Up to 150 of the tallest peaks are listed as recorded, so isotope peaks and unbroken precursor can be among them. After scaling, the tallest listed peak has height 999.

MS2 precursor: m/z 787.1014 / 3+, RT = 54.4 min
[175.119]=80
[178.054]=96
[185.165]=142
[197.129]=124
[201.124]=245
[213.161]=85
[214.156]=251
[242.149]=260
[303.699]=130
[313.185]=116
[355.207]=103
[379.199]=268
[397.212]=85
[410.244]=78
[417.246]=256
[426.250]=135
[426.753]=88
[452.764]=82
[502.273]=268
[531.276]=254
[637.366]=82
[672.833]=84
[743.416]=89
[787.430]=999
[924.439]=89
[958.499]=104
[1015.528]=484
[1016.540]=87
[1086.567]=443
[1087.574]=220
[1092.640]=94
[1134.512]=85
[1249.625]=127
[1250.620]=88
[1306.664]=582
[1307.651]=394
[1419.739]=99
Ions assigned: 355.21 = y3, 502.27 = y4, 743.42 = y6, 958.50 = y8, 1015.53 = y9, 1086.57 = y10, 1249.63 = y11, 1306.66 = y12, 1419.74 = y13, 242.15 = b2, 313.19 = b3, 201.12 = y2-NH3, 397.21 = b4-NH3, 637.37 = b7-H2O, 1092.64 = b12-H2O, 214.16 = a2, 1016.54 = y9 13C, 1087.57 = y10 13C, 1250.62 = y11 13C
Hits:
* QLATVAALTALGYAGSQLQFHAK (99%)
Mods: none; Formula: C107H171N29O31; Calculated mass: 2358.2696 Da; Intensity explained: 52%; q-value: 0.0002; Protein: Carboxymuconolactone decarboxylase (RAM_26400, A0A9R0P000); Protein positions: 67-89; Measured neutral mass: 2358.282 Da; Order taken from the database: Q1-L2, T4-A10, S16-Q17, L18-Q19, H21-K23

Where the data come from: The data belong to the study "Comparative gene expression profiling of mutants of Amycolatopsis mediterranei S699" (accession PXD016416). The biological material was derived from Amycolatopsis mediterranei S699. Sample conditions: material: cells. The proteins were cleaved with trypsin. Which instrument? Q Exactive.